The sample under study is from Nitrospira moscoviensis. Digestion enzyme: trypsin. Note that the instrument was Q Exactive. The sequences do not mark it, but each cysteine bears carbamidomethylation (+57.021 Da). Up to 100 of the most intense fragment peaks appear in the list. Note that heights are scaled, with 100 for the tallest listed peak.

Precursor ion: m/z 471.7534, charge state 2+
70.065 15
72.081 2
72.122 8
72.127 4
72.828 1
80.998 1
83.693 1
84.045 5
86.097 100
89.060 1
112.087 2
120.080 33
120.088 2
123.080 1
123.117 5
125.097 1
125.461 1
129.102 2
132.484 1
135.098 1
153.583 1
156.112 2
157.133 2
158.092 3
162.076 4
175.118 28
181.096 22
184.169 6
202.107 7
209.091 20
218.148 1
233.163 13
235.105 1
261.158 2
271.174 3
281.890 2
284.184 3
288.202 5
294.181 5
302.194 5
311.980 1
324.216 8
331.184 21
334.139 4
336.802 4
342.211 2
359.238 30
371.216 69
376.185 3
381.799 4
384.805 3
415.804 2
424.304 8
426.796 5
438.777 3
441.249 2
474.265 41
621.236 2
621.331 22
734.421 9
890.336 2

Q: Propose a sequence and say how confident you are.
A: (-17.03)-QPLFDAIR, 0.99

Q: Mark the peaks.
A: 175.118 y_1 | 288.202 y_2 | 359.238 y_3 | 474.265 y_4 | 621.331 y_5 | 734.421 y_6 | 209.091 b_2 | 158.092 y_1-NH3 | 271.174 y_2-NH3 | 342.211 y_3-NH3 | 84.045 a_1 | 181.096 a_2 | 294.181 a_3 | 233.163 LF-CO internal | 261.158 LF internal | 334.139 FDA internal | 376.185 LFD internal | 70.065 imm. P | 86.097 imm. L/I | 112.087 imm. R-NH3 | 120.080 imm. F

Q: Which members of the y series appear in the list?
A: y1, y2, y3, y4, y5 and y6.

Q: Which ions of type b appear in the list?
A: b2.

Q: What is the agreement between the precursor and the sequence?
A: The calculated m/z comes out at 471.7558, for an error of -5.1 ppm.